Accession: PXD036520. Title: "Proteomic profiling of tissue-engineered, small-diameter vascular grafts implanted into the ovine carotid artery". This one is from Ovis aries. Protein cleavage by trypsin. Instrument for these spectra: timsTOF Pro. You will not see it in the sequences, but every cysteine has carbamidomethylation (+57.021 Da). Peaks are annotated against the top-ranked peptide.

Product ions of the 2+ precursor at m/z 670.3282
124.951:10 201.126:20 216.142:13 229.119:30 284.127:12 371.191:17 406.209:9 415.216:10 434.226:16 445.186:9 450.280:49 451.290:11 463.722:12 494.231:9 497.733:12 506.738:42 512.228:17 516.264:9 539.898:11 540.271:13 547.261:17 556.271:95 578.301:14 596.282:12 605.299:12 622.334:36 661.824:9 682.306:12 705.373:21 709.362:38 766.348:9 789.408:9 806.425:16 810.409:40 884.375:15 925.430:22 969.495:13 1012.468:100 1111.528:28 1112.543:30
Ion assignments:
* 201.126 = a2
* 229.119 = b2
* 415.216 = b4
* 450.280 = y3
* 497.733 = y9-H2O^2+
* 506.738 = y9^2+
* 512.228 = b5-H2O
* 547.261 = y10-H2O^2+
* 556.271 = y10^2+
* 605.299 = y5-NH3
* 622.334 = y5
* 661.824 = prec-NH3^2+
* 709.362 = y6
* 810.409 = y7
* 925.430 = y8
* 1012.468 = y9
* 1111.528 = y10
Best candidate: DIVSDTSGDFRK, very strong
Modified residues: none
Chemical formula: C56H90N16O22
Calculated monoisotopic mass: 1338.6416 Da
Explained intensity: 66%
Backbone bonds with an ion: 7 of 11
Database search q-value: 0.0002
Protein: Annexin A2 (ANXA2, A2SW69)
Location: 158-169
Precursor neutral mass: 1338.642 Da
Order not shown by the fragments: D1-I2, G8-D9, F10-K12